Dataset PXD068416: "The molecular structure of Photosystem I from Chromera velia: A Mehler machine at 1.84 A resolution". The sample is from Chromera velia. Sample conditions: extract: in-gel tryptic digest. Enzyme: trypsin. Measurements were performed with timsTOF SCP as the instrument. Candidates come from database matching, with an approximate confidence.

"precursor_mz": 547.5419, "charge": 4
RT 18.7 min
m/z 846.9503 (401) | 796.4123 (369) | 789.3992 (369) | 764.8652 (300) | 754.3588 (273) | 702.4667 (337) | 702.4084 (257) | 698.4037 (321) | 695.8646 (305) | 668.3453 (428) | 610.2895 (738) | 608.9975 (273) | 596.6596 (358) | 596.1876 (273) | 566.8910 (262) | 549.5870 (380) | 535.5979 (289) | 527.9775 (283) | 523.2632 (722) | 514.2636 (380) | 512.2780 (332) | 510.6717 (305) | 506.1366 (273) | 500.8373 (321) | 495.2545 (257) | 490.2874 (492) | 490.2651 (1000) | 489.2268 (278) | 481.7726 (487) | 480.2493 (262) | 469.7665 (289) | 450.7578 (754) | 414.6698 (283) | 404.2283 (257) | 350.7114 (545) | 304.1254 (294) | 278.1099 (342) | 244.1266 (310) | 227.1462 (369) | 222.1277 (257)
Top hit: SLYNLGGSKRISISTSGGSFR (prob. 60%); alternatively none of these (prob. 40%)
Neutral mass: 2186.138 Da
Fragment ions: y6 = 610.2895 | y5 = 523.2632 | y17-17^2 = 846.9503